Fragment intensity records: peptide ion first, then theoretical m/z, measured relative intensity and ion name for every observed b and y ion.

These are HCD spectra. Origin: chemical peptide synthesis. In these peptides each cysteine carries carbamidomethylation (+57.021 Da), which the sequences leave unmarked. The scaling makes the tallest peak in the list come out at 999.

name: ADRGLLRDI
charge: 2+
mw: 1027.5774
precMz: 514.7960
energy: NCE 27
mzs: [421.76, 449.25, 391.74, 686.42, 343.17, 247.13, 516.31, 626.36, 132.10, 403.23, 513.28]
intensities: [999, 642, 178, 178, 107, 71, 71, 71, 36, 36, 36]
ion: ["y7^2", "b8^2", "b7^2", "y6", "b3", "y2", "y4", "b6", "y1", "y3", "b5"]

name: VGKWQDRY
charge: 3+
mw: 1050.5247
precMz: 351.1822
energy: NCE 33
mzs: [767.35, 581.27, 338.18, 453.21, 182.08, 448.22, 476.74]
intensities: [999, 400, 190, 120, 60, 40, 40]
ion: ["y5", "y4", "y2", "y3", "y1", "y6^2", "y7^2"]

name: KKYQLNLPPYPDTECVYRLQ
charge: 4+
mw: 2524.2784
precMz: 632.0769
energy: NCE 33
mzs: [579.32, 838.42, 678.39, 147.08, 623.35, 129.10, 416.26, 888.53, 493.30, 260.16, 444.77, 541.82, 819.39, 419.72, 729.39, 967.47, 1245.70, 640.80, 775.45, 844.44, 779.92, 1068.51, 661.40, 257.20, 339.70, 388.23, 548.32, 924.45, 985.58, 290.17, 671.88, 722.33, 1183.54, 1280.59]
intensities: [999, 569, 450, 410, 360, 240, 230, 200, 150, 140, 120, 120, 110, 100, 100, 80, 80, 70, 60, 60, 50, 50, 40, 30, 30, 30, 30, 30, 30, 20, 20, 20, 20, 20]
ion: ["y4", "y6", "y5", "y1", "b10^2", "b2^2", "y3", "b7", "b8^2", "y2", "b7^2", "b9^2", "y13^2", "y6^2", "b12^2", "y7", "b10", "y10^2", "b6", "b14^2", "b13^2", "y8", "b5", "b2", "y5^2", "b6^2", "b4", "b15^2", "b8", "y4^2", "b11^2", "y11^2", "y9", "y10"]

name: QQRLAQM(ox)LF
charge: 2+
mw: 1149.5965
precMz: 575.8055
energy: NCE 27
mzs: [436.72, 166.09, 872.44, 725.41, 363.21, 279.17, 493.27, 426.21, 597.35, 985.52, 894.49]
intensities: [999, 470, 340, 290, 230, 220, 180, 110, 100, 100, 80]
ion: ["b7^2", "y1", "b7", "b6", "b6^2", "y2", "b8^2", "y3", "b5", "b8", "y7"]

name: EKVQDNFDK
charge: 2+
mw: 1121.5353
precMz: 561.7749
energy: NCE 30
mzs: [865.41, 766.34, 147.11, 638.28, 497.25, 523.25, 357.21, 262.14, 258.14, 409.21, 976.44, 600.30, 485.27]
intensities: [999, 609, 500, 370, 350, 340, 300, 200, 150, 120, 90, 80, 50]
ion: ["y7", "y6", "y1", "y5", "y8^2", "y4", "b3", "y2", "b2", "y3", "b8", "b5", "b4"]

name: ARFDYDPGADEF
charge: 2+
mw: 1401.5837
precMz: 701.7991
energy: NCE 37
mzs: [768.33, 490.24, 166.09, 1108.47, 922.41, 653.30, 635.27, 993.44, 228.15, 461.71, 1237.51, 375.21, 384.67]
intensities: [999, 250, 170, 150, 140, 70, 50, 50, 40, 20, 20, 10, 10]
ion: ["b6", "b4", "y1", "b10", "b8", "b5", "y6", "b9", "b2", "b8^2", "b11", "b3", "b6^2"]

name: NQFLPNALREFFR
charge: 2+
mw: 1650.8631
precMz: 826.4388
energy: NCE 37
mzs: [243.11, 390.18, 175.12, 1149.62, 575.31, 469.26, 631.85, 598.30, 769.42, 322.19, 705.39, 1477.76, 503.26, 1183.62, 1262.70, 1409.77, 469.76, 938.52, 1054.58]
intensities: [999, 619, 290, 200, 150, 110, 70, 60, 50, 40, 40, 40, 30, 30, 30, 30, 20, 20, 20]
ion: ["b2", "b3", "y1", "y9", "y9^2", "y3", "y10^2", "y4", "y12^2", "y2", "y11^2", "b12", "b4", "b10", "y10", "y11", "y7^2", "y7", "b9"]

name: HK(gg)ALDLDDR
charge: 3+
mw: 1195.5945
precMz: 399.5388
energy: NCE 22
mzs: [405.17, 518.26, 633.28, 290.15, 679.35, 340.18, 259.63, 282.67, 564.33, 175.12, 396.72, 451.24, 817.41, 317.15, 454.24, 746.37, 226.12, 380.20]
intensities: [999, 659, 659, 380, 310, 300, 190, 190, 140, 100, 90, 80, 60, 50, 40, 40, 30, 30]
ion: ["y3", "y4", "y5", "y2", "b5", "b5^2", "y4^2", "b4^2", "b4", "y1", "b6^2", "b3", "y7", "y5^2", "b7^2", "y6", "b3^2", "b2"]

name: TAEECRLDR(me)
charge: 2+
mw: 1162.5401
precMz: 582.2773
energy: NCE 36
mzs: [189.13, 975.42, 367.19, 173.09, 431.71, 417.25, 302.13, 304.16, 747.31, 496.23, 531.75, 860.39, 862.42, 431.18]
intensities: [999, 599, 440, 330, 190, 130, 90, 90, 60, 30, 30, 30, 30, 20]
ion: ["y1", "b8", "y5^2", "b2", "y6^2", "y3", "b3", "y2", "b6", "y7^2", "y8^2", "b7", "y6", "b4"]

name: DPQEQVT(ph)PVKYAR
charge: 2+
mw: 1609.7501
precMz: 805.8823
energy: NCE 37
mzs: [733.44, 409.22, 175.12, 537.31, 341.15, 470.19, 213.09, 598.25, 246.16, 748.37, 636.38, 697.32, 367.22, 914.45]
intensities: [999, 250, 230, 220, 210, 200, 140, 110, 90, 70, 50, 30, 20, 20]
ion: ["y6", "y3", "y1", "y4", "b3", "b4", "b2", "b5", "y2", "y12^2", "y5", "b6", "y6^2", "y7"]

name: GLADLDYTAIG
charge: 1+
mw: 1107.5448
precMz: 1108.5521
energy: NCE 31
mzs: [357.18, 585.29, 470.26, 171.11, 242.15, 748.35, 920.44, 849.40, 189.12]
intensities: [999, 519, 509, 460, 380, 380, 350, 280, 130]
ion: ["b4", "b6", "b5", "b2", "b3", "b7", "b9", "b8", "y2"]

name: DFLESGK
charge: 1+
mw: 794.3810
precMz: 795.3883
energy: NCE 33
mzs: [291.17, 263.10, 420.21, 376.19, 533.29, 204.13, 680.36, 505.23, 147.11, 592.26]
intensities: [999, 869, 450, 390, 280, 240, 160, 150, 140, 30]
ion: ["y3", "b2", "y4", "b3", "y5", "y2", "y6", "b4", "y1", "b5"]

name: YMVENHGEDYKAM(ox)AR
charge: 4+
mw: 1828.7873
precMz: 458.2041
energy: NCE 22
mzs: [512.57, 556.25, 378.20, 295.11, 479.55, 479.87, 718.81, 436.53, 464.23, 528.74, 538.21, 654.29, 719.31, 597.27, 435.71, 768.35]
intensities: [999, 360, 240, 110, 80, 60, 50, 40, 40, 40, 30, 30, 30, 20, 10, 10]
ion: ["y13^3", "y14^3", "y6^2", "b2", "y12^3", "b12^3", "y12^2", "y11^3", "y4", "y9^2", "b9^2", "y11^2", "b12^2", "y10^2", "y7^2", "y13^2"]